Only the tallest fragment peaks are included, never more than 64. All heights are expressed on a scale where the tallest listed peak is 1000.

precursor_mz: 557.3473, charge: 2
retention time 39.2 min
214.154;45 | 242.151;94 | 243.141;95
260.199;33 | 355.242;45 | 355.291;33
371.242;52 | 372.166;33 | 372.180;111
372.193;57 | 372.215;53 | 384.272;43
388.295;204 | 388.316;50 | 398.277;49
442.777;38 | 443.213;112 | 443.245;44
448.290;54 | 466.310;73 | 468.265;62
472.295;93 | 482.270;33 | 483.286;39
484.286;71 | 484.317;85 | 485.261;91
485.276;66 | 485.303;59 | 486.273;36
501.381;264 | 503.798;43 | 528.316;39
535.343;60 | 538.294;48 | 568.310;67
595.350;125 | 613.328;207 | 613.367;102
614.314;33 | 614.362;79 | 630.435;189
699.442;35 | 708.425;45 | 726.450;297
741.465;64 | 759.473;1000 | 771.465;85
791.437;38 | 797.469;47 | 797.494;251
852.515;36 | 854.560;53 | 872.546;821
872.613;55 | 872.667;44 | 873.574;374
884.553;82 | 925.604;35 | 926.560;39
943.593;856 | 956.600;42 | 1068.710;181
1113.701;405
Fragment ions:
* 260.199 = y2
* 388.295 = y3
* 501.381 = y4
* 630.435 = y5
* 759.473 = y6
* 872.546 = y7
* 943.593 = y8
* 472.295 = y8^2
* 242.151 = b2
* 355.242 = b3
* 484.286 = b4
* 613.328 = b5
* 741.465 = y6-H2O
* 926.560 = y8-NH3
* 214.154 = a2
* 1113.701 = precursor
* 372.180 = int(LEE)
* 484.317 = int(EIKL)
Proposed sequence: [Carbamidomethyl]-LALEEIKLK (fairly confident, 85%)
Theoretical neutral mass: 1112.6805 Da
Precursor error: -0.4 ppm
Bond coverage: 7 of 8
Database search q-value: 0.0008
Residues whose order the peaks leave open: L8-K9

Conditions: This sample is of Arabidopsis thaliana origin. Seedling proteins extracted in sucrose/Tris buffer, anti-GFP magnetic bead immunoprecipitation, DTT reduction, iodoacetamide alkylation, trypsin digestion; Easy-nLC 1200 coupled to timsTOF Pro LC-MS/MS. Sample details: material: seedlings; time: 10 days; extract: anti-GFP immunoprecipitation. Proteins were subjected to digestion with trypsin. Which instrument and fragmentation? timsTOF Pro and CID.